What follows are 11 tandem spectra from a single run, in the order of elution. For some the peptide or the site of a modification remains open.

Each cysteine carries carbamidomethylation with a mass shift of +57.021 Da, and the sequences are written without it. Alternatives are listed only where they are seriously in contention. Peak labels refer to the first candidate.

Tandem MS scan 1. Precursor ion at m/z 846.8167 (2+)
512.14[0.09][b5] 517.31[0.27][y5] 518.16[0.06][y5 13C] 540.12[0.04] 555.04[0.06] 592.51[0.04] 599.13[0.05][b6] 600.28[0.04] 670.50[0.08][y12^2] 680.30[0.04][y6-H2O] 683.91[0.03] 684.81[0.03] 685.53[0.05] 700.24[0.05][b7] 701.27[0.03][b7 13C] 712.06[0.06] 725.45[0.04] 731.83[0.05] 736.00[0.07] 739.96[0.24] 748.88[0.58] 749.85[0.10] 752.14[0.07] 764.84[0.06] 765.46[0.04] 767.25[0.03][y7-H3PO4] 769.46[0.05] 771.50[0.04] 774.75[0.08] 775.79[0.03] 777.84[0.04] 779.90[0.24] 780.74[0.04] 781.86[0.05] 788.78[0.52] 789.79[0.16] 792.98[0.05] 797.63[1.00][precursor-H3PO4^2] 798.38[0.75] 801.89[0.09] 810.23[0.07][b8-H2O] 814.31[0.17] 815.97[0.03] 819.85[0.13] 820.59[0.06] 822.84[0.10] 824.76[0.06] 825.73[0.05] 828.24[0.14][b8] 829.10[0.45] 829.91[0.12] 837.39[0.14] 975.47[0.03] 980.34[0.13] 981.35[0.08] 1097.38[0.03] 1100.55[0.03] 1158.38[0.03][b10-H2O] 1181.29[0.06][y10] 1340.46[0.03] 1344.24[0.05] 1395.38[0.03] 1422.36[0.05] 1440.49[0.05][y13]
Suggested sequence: HDTSASTQS[+79.9663]T[+79.9663]PASSR
Confidence: high, 95%

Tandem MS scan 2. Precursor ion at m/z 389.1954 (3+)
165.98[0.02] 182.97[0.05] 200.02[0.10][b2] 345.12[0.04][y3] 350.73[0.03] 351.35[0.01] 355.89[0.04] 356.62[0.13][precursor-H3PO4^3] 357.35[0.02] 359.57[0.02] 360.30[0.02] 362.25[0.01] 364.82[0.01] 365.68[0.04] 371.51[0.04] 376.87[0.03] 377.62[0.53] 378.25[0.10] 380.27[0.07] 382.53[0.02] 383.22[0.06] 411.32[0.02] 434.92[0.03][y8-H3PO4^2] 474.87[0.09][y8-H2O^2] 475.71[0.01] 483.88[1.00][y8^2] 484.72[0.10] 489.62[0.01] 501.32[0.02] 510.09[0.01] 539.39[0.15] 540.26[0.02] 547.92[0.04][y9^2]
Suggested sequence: AQGQIRS[+79.9663]PTK
Confidence: high, 90%

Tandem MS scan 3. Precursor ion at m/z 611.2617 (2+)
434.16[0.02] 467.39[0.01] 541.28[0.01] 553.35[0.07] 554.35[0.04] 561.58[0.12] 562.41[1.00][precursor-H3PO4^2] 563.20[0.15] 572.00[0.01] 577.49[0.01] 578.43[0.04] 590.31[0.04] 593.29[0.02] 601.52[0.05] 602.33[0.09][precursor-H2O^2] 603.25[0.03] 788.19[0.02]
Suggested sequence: RYVS[+79.9663]SDGTEK
Confidence: very low, 25%
Next best: RYVSS[+79.9663]DGTEK, very low, 20%; RY[+79.9663]VSSDGTEK, very low, 5%
Localization is not certain.

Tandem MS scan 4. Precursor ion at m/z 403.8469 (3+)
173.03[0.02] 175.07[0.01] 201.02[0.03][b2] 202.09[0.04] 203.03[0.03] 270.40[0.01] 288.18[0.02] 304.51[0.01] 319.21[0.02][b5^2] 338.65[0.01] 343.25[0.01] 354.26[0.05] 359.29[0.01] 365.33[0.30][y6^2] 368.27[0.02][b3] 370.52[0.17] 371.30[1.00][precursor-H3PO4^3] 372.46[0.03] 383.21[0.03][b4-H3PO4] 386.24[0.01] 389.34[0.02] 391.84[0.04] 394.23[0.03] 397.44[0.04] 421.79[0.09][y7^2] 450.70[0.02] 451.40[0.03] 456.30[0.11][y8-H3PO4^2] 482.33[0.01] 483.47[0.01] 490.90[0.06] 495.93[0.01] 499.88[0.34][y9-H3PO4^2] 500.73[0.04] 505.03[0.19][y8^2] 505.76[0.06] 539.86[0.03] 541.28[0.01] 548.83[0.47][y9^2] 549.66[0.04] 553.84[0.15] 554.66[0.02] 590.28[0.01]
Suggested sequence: LSS[+79.9663]LRAS[+79.9663]TSK
Confidence: low, 40%
Next best: LSS[+79.9663]LRASTS[+79.9663]K, very low, 35%; LSS[+79.9663]LRAST[+79.9663]SK, very low, 10%
Localization is not certain.

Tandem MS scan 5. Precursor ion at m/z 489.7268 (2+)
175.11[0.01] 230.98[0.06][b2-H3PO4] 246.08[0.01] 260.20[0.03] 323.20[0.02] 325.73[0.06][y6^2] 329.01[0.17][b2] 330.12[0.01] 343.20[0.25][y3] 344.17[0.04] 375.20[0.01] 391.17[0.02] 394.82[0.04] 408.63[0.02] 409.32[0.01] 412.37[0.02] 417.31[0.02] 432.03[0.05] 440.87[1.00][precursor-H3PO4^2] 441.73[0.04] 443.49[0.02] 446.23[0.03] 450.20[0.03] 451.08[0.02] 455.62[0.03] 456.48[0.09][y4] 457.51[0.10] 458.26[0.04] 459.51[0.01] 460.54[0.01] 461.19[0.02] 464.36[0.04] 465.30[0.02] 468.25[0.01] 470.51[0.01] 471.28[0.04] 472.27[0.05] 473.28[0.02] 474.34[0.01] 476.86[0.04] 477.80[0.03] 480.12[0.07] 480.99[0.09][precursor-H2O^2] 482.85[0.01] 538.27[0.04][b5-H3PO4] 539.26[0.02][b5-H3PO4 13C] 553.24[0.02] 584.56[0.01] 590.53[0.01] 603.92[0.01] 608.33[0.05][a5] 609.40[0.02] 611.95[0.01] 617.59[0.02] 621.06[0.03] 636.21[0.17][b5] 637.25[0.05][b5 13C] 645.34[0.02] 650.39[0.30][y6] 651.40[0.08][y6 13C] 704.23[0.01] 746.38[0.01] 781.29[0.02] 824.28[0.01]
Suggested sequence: M[+15.9949]T[+79.9663]PPLPAR
Confidence: very high, 99%

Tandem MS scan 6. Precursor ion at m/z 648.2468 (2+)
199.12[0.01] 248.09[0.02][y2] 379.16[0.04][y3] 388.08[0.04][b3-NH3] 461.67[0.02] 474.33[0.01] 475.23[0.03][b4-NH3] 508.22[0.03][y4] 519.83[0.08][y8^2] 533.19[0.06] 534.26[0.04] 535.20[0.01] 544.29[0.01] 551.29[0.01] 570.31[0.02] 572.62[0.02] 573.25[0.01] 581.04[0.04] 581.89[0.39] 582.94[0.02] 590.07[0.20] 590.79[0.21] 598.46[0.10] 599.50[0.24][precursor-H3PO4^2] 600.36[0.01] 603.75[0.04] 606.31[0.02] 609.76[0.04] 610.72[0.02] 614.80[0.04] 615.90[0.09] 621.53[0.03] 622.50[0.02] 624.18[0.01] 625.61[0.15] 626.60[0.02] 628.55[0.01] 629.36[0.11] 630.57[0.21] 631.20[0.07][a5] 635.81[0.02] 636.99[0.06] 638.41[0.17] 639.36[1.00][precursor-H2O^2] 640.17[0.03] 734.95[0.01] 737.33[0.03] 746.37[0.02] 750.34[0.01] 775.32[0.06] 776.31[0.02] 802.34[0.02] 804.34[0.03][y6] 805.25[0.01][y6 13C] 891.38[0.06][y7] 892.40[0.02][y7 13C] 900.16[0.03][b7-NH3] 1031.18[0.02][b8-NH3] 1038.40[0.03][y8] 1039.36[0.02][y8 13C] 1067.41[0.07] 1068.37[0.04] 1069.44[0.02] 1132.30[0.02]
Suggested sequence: QEFSS[+79.9663]EEMTK
Confidence: moderate, 80%
Next best: QEFS[+79.9663]SEEMTK, very low, 15%
Localization is not certain.

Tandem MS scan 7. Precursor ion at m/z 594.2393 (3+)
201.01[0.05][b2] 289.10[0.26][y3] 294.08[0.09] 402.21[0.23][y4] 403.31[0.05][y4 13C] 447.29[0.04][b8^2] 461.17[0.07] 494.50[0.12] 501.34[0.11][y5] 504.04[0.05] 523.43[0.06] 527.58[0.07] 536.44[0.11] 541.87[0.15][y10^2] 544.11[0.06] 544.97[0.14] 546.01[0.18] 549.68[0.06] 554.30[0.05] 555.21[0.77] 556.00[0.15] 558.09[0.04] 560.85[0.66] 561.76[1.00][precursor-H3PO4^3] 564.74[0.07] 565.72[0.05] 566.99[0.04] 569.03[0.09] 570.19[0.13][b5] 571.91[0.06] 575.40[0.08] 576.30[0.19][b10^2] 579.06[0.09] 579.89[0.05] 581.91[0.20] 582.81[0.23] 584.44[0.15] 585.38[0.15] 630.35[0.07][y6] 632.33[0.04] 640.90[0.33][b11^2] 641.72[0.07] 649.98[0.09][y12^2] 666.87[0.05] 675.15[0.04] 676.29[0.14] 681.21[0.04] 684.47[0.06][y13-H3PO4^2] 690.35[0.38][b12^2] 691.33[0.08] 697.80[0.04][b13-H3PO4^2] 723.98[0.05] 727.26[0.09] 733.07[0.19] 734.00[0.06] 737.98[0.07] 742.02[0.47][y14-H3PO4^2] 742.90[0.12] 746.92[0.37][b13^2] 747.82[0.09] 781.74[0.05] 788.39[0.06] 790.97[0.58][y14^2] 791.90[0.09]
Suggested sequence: AEDS[+79.9663]SEGHEEEVLGGR
Confidence: low, 60%
Next best: AEDSS[+79.9663]EGHEEEVLGGR, low, 40%
Localization is not certain.

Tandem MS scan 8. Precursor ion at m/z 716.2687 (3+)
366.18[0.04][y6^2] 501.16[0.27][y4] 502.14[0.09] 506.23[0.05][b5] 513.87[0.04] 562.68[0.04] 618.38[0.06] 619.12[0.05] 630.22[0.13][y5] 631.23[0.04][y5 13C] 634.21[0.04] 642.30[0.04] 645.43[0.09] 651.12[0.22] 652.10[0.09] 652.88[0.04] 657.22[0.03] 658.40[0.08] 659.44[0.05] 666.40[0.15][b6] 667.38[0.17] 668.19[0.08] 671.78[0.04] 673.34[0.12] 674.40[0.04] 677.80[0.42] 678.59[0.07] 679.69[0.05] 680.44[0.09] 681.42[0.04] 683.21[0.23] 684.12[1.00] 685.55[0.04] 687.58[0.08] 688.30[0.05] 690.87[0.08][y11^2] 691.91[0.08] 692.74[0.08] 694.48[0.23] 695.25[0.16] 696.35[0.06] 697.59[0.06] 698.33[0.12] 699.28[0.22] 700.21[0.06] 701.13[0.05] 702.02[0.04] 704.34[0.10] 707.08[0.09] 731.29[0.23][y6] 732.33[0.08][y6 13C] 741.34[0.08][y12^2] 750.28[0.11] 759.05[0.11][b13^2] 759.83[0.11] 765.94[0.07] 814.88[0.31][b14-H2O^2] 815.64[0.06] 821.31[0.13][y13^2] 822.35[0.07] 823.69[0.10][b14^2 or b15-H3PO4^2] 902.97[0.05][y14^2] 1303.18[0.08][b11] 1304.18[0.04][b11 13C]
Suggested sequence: SSPAYCTS[+79.9663]S[+79.9663]SDITEPEQK
Confidence: low, 40%
Next best: SSPAYCTS[+79.9663]SS[+79.9663]DITEPEQK, very low, 25%; SSPAYCT[+79.9663]S[+79.9663]SSDITEPEQK, very low, 10%; SSPAYCTSS[+79.9663]S[+79.9663]DITEPEQK, very low, 10%
Localization is not certain.

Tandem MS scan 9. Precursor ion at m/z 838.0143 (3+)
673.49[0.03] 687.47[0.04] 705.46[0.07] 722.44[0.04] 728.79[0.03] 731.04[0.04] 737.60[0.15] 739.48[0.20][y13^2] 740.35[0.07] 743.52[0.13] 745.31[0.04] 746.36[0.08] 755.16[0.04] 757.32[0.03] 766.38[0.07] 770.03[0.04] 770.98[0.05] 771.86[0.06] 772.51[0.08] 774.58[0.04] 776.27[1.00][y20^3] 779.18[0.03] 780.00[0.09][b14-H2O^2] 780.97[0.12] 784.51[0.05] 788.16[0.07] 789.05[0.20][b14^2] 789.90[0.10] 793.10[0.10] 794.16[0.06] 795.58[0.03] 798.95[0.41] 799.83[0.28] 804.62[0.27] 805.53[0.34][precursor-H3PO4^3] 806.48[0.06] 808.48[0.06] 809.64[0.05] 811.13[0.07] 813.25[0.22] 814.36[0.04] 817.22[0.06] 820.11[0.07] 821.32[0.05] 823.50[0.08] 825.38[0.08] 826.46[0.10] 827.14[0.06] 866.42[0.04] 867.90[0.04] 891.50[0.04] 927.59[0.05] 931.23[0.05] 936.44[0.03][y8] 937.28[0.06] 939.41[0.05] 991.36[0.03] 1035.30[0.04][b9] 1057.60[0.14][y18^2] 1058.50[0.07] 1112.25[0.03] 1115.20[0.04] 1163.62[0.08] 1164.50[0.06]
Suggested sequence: GEPDPERSS[+79.9663]PPM[+15.9949]LSADDAEYPR
Confidence: moderate, 70%
Next best: GEPDPERS[+79.9663]SPPM[+15.9949]LSADDAEYPR, very low, 15%; GEPDPERSSPPM[+15.9949]LS[+79.9663]ADDAEYPR, very low, 5%
Localization is not certain.

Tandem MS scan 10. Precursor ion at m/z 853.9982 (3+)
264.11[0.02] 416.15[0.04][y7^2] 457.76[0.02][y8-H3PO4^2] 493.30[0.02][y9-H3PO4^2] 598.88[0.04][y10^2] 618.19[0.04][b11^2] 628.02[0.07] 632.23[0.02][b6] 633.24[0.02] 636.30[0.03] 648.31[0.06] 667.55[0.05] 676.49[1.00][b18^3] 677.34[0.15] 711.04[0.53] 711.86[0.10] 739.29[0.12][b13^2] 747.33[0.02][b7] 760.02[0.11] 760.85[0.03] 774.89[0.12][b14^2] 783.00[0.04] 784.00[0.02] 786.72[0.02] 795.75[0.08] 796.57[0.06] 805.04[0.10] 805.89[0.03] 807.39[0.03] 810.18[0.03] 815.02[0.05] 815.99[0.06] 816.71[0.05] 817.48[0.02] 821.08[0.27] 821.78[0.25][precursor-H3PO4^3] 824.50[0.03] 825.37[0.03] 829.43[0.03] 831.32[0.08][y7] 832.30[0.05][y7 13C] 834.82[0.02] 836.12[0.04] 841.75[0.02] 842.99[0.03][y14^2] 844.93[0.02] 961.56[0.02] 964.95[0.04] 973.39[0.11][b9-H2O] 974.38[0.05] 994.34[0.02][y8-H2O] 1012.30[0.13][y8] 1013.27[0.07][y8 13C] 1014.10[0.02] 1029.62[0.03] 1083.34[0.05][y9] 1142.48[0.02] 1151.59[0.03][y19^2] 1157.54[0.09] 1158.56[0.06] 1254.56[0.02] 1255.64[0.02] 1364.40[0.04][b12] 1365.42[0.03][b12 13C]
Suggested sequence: GSNPFEDEDDEELAT[+79.9663]PEAEEEK
Confidence: high, 90%

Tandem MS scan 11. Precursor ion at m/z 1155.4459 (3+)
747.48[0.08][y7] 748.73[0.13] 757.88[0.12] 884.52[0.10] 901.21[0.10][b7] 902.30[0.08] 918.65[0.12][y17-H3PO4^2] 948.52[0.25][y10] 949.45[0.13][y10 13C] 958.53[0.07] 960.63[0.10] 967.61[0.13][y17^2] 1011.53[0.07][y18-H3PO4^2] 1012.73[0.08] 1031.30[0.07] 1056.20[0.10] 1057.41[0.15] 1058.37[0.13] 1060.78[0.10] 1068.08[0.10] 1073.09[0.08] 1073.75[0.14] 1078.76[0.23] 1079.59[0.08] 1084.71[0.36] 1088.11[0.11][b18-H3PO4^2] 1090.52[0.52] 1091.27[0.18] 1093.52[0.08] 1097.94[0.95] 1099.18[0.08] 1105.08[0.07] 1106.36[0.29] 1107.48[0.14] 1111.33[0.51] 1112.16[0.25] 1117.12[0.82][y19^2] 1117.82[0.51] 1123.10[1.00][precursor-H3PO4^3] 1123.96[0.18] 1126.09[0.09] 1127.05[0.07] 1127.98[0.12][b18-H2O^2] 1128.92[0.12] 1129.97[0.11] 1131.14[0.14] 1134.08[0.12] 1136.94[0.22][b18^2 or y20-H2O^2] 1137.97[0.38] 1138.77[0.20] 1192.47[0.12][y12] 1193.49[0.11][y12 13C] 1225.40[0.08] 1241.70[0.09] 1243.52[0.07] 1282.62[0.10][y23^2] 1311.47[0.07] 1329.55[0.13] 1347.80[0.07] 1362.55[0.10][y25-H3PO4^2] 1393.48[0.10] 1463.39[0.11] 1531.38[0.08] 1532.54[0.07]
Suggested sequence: QDRENEEGDTGNWYS[+79.9663]S[+79.9663]DEDEGGSSVTSILK
Confidence: low, 40%
Next best: QDRENEEGDTGNWY[+79.9663]S[+79.9663]SDEDEGGSSVTSILK, very low, 10%; QDRENEEGDTGNWY[+79.9663]SS[+79.9663]DEDEGGSSVTSILK, very low, 10%; QDRENEEGDT[+79.9663]GNWYS[+79.9663]SDEDEGGSSVTSILK, very low, 10%
Localization is not certain.

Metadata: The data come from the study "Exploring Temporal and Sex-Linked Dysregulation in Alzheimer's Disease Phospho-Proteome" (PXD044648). The origin of the sample is Mus musculus. Global hippocampal phosphoproteome profiling of the 5XFAD familial Alzheimer's disease mouse model versus wild-type mice across three ages (three, six and nine months) with equal numbers of males and females. These runs belong to the nine-month time point. Hippocampus lysed in 2% SDS with protease/phosphatase inhibitors, FASP digestion with LysC/trypsin, C18 desalting, TiO2 phosphopeptide enrichment; 300 ng injected, randomized; NanoAcquity UPLC with Orbitrap Elite LC-MS/MS. Conditions of this sample: material: hippocampus; time: 9 months of age; extract: TiO2-enriched phosphopeptides. The digesting enzyme was trypsin. MS/MS on LTQ Orbitrap Elite, fragmentation by CID. Low-resolution MS/MS; allow 0.5 m/z on fragment masses.